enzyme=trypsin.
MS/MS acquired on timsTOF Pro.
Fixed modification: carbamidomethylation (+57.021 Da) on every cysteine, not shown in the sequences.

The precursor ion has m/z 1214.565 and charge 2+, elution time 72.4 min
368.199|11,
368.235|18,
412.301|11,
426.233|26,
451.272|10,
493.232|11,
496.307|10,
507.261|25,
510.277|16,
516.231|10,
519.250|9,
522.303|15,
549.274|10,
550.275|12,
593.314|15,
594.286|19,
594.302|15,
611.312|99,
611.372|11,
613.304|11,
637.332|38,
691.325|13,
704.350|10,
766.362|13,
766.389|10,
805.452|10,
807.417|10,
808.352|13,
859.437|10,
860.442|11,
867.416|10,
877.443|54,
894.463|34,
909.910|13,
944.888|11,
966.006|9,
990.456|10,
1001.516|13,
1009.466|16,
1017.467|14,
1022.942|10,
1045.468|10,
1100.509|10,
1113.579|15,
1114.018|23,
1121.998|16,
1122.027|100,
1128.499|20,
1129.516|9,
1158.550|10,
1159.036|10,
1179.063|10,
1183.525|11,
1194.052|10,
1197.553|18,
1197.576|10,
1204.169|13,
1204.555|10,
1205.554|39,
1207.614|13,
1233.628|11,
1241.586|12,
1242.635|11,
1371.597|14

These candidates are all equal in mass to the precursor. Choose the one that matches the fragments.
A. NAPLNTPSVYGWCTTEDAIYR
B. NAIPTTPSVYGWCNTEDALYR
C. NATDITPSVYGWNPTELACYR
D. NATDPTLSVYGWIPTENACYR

A, namely NAPLNTPSVYGWCTTEDAIYR.

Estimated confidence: 0.99
Peak identities: 426.23: internal PLNT, 451.27: y3, 493.23: b5-17, 510.28: b5, 522.30: y4, 593.31: b6-18, 594.29: b6-17, 611.31: b6, 637.33: y5, 766.36: y6, 808.35: y13-18^2+, 867.42: y7, 877.44: b9-17, 894.46: b9, 1122.03: y19^2+, 1128.50: y9, 1205.55: parent-18^2+, 1371.60: y11